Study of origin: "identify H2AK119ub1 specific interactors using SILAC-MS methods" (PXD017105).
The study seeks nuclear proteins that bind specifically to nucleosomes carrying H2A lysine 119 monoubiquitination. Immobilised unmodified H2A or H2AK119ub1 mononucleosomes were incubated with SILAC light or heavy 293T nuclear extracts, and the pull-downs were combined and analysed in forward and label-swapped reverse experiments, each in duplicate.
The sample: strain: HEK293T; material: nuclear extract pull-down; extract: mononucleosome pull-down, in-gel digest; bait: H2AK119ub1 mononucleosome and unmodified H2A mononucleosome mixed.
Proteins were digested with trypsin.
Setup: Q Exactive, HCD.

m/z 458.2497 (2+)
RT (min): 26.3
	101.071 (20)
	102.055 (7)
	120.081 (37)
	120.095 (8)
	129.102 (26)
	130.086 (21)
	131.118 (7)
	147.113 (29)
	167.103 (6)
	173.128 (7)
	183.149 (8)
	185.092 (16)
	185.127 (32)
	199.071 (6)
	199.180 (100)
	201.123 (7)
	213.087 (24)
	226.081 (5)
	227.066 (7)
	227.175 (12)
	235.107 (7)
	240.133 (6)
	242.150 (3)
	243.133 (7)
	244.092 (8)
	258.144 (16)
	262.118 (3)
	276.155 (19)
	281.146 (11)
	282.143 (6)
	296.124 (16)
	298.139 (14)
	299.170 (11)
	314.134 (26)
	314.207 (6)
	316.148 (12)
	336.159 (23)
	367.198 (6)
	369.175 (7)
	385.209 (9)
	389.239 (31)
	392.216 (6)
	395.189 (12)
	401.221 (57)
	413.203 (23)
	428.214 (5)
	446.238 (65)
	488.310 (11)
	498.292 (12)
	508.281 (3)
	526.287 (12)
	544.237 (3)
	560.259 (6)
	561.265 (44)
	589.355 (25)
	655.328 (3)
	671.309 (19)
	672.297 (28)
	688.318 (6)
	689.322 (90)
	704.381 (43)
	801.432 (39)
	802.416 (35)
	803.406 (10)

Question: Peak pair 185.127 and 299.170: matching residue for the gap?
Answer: The residue mass of asparagine (N) is 114.043, which matches the gap of 114.043.

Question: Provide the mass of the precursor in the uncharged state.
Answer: Neutral mass = 2 × (m/z − 1.00728) = 914.485 Da.

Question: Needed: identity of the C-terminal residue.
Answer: Arginine (R).

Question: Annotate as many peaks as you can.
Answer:
- 185.13: y1+
- 299.17: y2+
- 446.24: y3+
- 561.27: y4+
- 689.32: y5+
- 227.18: b2+
- 282.14: y2-NH3+
- 544.24: y4-NH3+
- 671.31: y5-H2O+
- 672.30: y5-NH3+
- 336.16: y5-H2O++
- 199.18: a2+
- 242.15: internal-LQ
- 244.09: internal-QD
- 262.12: internal-FN
- 101.07: immonium Q
- 120.08: immonium F

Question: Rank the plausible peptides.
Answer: LLQDFNR(+10)
Probability correct: 0.99

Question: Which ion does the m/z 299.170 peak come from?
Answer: The peak at m/z 299.170 is the ion y2+, which here means the last 2 residues (NR), charge 1+.

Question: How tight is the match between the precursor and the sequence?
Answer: Using the theoretical m/z of 458.2497, one obtains an error of -0.1 ppm.